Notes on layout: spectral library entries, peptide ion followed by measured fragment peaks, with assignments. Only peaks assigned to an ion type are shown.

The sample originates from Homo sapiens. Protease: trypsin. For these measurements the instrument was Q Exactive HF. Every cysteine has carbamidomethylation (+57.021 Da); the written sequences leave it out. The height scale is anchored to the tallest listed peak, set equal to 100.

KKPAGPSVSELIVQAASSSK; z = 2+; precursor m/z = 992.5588
[
[147.113, 25] (y1)
[169.095, 13] (int(PA))
[226.118, 41] (int(PAG))
[234.143, 24] (y2)
[257.196, 32] (b2)
[321.174, 31] (y3)
[323.170, 10] (int(PAGP))
[408.208, 48] (y4)
[425.284, 10] (b4)
[479.245, 57] (y5)
[482.303, 13] (b5)
[550.279, 52] (y6)
[661.314, 15] (y7-NH3)
[678.342, 43] (y7)
[777.406, 67] (y8)
[780.411, 9] (y16^2+)
[855.452, 14] (y18-H2O^2+)
[864.464, 84] (y18^2+)
[890.493, 41] (y9)
[928.511, 14] (y19^2+)
[1003.560, 33] (y10)
[1132.606, 32] (y11)
[1207.707, 9] (b12)
[1219.649, 100] (y12)
[1306.763, 22] (b13)
[1405.752, 9] (y14)
[1502.797, 43] (y15)
[1559.819, 45] (y16)
[1727.912, 74] (y18)
]
Confidence: 0.99

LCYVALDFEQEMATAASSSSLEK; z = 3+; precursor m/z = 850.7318
[
[147.112, 9] (y1)
[155.081, 7] (int(AT-H2O))
[173.092, 8] (int(AT))
[235.108, 9] (int(DF-CO))
[235.143, 7] (int(YV-CO))
[240.097, 34] (int(EQ-H2O))
[246.126, 11] (a2)
[258.107, 41] (int(EQ))
[258.144, 24] (y2-H2O)
[263.104, 11] (int(DF))
[263.138, 7] (int(YV))
[274.121, 94] (b2)
[276.155, 21] (y2)
[277.119, 10] (int(FE))
[296.106, 7] (int(CY-CO))
[324.101, 9] (int(CY))
[389.247, 7] (y3)
[423.168, 22] (int(CYV))
[437.182, 60] (b3)
[476.270, 24] (y4)
[494.207, 13] (int(CYVA))
[508.258, 9] (a4)
[520.204, 8] (int(DFEQ))
[536.254, 13] (b4)
[563.297, 33] (y5)
[607.293, 39] (b5)
[650.337, 42] (y6)
[720.370, 39] (b6)
[737.367, 78] (y7)
[790.390, 7] (y8-H2O)
[808.405, 100] (y8)
[835.398, 34] (b7)
[861.429, 8] (y9-H2O)
[879.443, 62] (y9)
[962.471, 9] (y10-H2O)
[980.485, 99] (y10)
[1033.507, 22] (y11-H2O)
[1051.526, 54] (y11)
[1111.509, 11] (b9)
[1164.539, 11] (y12-H2O)
[1182.552, 35] (y12)
[1311.596, 11] (y13)
[1368.606, 8] (b11)
]
Confidence: 0.99

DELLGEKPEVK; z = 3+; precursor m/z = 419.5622
[
[147.112, 100] (y1)
[217.081, 87] (a2)
[228.170, 10] (y2-H2O)
[245.075, 65] (b2)
[246.180, 86] (y2)
[326.170, 18] (int(PEV))
[393.720, 20] (y7^2+)
[472.278, 61] (y4)
[600.369, 22] (y5)
[786.430, 69] (y7)
[899.512, 9] (y8)
]
Confidence: 0.99

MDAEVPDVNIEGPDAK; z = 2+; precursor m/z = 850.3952
[
[173.091, 2] (int(AE-CO))
[187.071, 9] (int(DA))
[201.086, 19] (int(AE))
[213.087, 3] (int(PD))
[218.150, 5] (y2)
[219.079, 8] (a2)
[229.118, 2] (int(EV))
[247.074, 31] (b2)
[300.154, 7] (int(AEV))
[312.155, 2] (int(VPD))
[316.114, 23] (int(DAE))
[318.111, 31] (b3)
[415.181, 12] (int(DAEV))
[419.158, 10] (a4)
[426.197, 6] (int(PDVN))
[429.144, 3] (b4-H2O)
[430.226, 4] (y4)
[447.153, 35] (b4)
[487.249, 24] (y5)
[518.227, 6] (a5)
[539.278, 7] (int(PDVNI))
[546.216, 6] (b5)
[598.284, 3] (y6-H2O)
[616.295, 18] (y6)
[729.377, 4] (y7)
[843.422, 9] (y8)
[942.486, 14] (y9)
[1057.513, 3] (y10)
[1136.549, 2] (y11-H2O)
[1137.527, 2] (y11-NH3)
[1154.567, 100] (y11)
]
Confidence: 0.99

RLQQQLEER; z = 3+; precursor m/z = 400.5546
[
[157.108, 11] (y1-H2O)
[158.092, 10] (y1-NH3)
[175.119, 84] (y1)
[191.118, 31] (b3-NH3^2+)
[242.197, 12] (a2)
[253.165, 7] (b2-NH3)
[270.192, 88] (b2)
[304.160, 68] (y2)
[370.256, 21] (a3)
[381.223, 12] (b3-NH3)
[398.251, 85] (b3)
[415.192, 27] (y3-H2O)
[433.202, 100] (y3)
[509.284, 7] (b4-NH3)
[526.311, 51] (b4)
[546.286, 87] (y4)
[654.363, 27] (b5)
[657.318, 10] (y5-NH3)
[674.347, 10] (y5)
]
Confidence: 0.99